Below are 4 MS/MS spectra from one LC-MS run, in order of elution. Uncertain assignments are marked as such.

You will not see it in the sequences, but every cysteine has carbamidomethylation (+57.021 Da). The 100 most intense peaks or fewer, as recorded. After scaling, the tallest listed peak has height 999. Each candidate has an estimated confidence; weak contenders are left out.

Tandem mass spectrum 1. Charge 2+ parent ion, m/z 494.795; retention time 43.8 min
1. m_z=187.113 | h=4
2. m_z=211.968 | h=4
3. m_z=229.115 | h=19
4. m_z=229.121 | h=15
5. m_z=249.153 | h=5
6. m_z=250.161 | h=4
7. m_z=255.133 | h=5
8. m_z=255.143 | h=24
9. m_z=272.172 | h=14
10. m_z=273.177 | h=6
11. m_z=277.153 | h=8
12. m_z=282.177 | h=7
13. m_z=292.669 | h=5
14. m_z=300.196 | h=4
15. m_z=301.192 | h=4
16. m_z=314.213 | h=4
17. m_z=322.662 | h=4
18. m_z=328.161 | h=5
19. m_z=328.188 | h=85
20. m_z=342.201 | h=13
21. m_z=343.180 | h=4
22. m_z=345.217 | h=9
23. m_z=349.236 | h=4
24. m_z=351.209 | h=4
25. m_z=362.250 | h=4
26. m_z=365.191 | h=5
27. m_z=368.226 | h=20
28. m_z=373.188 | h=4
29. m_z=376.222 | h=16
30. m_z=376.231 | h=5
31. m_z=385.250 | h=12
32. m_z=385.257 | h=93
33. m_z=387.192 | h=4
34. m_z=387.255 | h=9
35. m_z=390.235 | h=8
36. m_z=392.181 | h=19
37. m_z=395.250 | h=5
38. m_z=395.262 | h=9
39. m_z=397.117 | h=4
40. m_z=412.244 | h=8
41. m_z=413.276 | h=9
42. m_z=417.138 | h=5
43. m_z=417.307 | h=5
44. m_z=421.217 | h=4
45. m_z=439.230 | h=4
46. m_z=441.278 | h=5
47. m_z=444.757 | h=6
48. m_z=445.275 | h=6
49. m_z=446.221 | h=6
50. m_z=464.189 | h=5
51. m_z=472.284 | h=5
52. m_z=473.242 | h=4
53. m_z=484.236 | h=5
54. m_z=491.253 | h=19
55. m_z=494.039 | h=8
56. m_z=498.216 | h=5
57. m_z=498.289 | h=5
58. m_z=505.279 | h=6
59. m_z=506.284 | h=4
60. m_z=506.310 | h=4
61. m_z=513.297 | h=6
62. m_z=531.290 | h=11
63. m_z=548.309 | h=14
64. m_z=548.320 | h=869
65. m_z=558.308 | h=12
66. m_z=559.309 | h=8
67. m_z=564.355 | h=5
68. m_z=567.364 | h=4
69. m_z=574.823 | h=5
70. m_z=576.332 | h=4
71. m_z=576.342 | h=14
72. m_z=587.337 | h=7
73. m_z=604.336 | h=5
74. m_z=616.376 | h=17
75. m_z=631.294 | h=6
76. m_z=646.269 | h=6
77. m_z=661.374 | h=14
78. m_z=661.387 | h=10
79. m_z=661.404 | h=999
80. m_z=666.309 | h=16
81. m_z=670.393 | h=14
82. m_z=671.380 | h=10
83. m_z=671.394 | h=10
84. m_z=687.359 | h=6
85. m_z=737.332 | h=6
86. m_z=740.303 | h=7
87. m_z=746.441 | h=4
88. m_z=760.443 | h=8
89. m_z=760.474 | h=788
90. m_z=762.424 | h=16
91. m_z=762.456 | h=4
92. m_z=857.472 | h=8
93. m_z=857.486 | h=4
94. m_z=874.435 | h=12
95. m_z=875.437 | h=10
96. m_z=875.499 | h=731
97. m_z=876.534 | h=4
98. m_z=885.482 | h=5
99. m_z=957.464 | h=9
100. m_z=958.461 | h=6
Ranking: no peptide assigned

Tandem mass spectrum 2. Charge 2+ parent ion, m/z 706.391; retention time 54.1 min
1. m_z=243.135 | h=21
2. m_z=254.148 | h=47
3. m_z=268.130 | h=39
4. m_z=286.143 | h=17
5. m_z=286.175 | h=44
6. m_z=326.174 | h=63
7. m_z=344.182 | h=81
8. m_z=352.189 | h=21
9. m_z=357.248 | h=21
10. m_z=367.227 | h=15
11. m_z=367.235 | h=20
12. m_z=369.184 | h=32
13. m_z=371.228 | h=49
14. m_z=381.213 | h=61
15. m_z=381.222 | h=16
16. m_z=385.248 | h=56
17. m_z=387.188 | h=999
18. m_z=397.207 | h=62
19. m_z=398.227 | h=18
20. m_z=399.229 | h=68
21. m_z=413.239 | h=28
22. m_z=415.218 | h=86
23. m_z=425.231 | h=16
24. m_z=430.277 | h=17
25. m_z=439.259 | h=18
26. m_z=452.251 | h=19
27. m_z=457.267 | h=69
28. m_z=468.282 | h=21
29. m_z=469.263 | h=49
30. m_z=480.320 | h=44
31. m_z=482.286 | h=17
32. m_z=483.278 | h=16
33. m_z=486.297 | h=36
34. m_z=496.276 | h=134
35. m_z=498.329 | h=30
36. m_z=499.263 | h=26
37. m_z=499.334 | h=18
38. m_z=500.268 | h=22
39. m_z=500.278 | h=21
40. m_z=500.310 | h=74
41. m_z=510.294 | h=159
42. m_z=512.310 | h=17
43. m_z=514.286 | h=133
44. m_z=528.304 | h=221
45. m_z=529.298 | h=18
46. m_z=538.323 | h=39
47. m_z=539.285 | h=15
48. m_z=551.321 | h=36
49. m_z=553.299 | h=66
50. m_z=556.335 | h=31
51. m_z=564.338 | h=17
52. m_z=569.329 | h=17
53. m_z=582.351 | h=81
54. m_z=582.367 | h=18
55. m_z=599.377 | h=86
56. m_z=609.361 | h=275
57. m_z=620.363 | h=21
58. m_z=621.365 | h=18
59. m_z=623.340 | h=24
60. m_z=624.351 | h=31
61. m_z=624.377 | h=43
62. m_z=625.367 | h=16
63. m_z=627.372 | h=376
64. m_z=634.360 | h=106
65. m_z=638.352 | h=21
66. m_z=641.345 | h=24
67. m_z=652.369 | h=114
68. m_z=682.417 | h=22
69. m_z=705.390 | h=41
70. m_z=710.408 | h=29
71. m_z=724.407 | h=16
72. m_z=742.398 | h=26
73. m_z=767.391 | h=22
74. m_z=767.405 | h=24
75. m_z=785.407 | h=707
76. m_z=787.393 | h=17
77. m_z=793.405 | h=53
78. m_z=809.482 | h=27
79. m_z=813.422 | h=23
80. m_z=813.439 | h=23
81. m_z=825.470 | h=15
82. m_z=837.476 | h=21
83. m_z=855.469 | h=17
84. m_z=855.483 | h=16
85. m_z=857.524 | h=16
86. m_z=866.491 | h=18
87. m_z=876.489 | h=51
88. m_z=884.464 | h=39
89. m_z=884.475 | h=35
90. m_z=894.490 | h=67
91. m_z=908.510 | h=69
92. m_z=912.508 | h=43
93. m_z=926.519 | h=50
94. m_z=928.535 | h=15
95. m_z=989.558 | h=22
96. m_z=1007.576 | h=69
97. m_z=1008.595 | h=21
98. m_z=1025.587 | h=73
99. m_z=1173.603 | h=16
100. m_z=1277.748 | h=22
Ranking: unidentified

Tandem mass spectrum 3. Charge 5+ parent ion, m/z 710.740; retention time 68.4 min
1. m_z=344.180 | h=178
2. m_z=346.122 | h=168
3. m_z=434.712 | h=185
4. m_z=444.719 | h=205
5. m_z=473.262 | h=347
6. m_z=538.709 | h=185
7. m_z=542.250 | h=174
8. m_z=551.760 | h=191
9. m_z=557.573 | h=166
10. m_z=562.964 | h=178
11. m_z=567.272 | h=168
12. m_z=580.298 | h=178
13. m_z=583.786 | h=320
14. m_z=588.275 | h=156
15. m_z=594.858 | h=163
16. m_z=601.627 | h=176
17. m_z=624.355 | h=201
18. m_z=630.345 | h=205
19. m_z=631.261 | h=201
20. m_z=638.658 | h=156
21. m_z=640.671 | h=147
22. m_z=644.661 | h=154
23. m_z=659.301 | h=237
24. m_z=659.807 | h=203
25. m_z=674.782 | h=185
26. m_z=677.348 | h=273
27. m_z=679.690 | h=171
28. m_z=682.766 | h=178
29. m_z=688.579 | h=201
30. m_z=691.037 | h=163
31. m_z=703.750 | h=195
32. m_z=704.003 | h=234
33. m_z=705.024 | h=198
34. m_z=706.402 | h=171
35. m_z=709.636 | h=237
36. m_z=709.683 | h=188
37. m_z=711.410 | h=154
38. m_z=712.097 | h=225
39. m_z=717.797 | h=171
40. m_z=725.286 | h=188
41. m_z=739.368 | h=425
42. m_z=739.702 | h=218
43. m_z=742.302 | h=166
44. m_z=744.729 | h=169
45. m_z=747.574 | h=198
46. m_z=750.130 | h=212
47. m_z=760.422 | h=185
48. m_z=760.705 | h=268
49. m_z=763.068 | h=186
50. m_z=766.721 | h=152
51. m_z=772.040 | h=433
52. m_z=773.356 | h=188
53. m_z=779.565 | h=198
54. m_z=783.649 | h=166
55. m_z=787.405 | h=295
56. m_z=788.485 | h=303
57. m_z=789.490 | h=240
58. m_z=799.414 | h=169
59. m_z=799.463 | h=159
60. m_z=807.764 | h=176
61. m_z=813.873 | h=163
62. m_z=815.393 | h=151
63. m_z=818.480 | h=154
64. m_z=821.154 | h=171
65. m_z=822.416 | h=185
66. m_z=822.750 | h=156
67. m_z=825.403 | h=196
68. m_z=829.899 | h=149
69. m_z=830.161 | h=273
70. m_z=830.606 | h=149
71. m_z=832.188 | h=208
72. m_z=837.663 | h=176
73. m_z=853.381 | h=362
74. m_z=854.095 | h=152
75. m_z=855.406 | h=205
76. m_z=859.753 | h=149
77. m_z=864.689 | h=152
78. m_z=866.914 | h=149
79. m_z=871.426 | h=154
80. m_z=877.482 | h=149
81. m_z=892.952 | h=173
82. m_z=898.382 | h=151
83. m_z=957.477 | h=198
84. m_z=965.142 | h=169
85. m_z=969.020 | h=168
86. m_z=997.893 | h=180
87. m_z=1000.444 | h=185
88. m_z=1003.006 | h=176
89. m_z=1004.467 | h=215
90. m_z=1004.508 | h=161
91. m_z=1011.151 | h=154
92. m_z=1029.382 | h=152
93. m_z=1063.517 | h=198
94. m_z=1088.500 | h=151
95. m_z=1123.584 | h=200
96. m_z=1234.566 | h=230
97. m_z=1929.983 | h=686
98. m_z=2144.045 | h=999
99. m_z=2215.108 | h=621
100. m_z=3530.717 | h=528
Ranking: none found

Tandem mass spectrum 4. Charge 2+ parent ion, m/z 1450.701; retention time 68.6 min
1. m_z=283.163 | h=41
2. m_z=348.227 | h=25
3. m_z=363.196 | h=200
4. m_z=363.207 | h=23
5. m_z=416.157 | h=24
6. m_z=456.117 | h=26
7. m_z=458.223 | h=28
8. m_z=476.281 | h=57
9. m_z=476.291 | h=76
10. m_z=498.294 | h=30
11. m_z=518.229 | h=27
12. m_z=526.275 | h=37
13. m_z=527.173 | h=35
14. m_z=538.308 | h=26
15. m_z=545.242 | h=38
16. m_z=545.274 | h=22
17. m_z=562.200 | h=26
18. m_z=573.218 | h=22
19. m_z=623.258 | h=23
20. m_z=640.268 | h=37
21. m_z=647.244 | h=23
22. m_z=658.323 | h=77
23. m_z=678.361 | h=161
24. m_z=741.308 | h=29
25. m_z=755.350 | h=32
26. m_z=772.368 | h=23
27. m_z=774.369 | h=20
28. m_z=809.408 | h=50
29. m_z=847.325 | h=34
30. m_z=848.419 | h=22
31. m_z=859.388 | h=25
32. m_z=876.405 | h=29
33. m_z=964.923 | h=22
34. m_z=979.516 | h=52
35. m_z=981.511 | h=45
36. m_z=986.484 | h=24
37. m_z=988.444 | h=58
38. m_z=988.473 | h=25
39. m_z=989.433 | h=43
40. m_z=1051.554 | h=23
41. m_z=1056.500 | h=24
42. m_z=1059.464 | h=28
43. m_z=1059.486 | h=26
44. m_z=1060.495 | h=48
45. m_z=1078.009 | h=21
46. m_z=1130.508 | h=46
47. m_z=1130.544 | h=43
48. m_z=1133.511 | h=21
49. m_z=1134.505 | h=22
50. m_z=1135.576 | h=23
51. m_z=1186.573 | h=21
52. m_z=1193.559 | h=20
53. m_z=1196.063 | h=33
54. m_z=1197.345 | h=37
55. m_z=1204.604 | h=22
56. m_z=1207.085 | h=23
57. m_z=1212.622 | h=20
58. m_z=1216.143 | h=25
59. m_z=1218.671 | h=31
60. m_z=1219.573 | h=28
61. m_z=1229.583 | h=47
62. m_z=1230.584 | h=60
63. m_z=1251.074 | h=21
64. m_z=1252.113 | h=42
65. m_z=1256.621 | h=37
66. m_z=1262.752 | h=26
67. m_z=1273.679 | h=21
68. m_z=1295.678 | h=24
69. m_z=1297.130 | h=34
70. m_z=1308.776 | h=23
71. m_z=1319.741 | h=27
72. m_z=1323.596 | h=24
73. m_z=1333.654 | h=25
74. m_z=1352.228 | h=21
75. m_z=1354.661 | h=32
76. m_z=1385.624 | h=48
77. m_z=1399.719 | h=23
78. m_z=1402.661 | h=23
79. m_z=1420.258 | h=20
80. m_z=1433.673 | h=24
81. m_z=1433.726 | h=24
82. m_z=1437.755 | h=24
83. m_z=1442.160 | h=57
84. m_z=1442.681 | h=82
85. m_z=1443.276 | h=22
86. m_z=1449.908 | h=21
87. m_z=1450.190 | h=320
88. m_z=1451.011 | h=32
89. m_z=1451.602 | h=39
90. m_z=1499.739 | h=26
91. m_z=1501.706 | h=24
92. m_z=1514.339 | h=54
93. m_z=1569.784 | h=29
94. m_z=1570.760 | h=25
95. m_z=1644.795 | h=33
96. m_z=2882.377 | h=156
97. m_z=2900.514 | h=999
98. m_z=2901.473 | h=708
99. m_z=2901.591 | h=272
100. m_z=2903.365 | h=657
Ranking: none found
Part of the spectrum fits: ADVIVCGGSEAAVTASGVGGFNAMMALSTR (2+, m/z 1450.20): y3 363.196, y4 476.281, b5 498.294, b6 658.323, y6 678.361, b8 772.368, b10 988.444, b12 1130.508, b13 1229.583, y13 1354.661, b18 1644.795

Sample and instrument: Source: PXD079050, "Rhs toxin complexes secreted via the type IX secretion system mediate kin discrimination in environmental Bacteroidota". The origin of the sample is Chryseobacterium nematophagum. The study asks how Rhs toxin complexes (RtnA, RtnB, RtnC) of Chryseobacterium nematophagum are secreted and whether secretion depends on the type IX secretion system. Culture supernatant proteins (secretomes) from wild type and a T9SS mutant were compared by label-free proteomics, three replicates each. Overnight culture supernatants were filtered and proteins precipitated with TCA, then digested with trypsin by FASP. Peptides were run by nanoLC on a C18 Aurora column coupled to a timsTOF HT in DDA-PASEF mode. Sample conditions: material: culture supernatant (secreted proteins); time: overnight culture; extract: TCA precipitation. The protease here was trypsin. Analysis was carried out on timsTOF HT.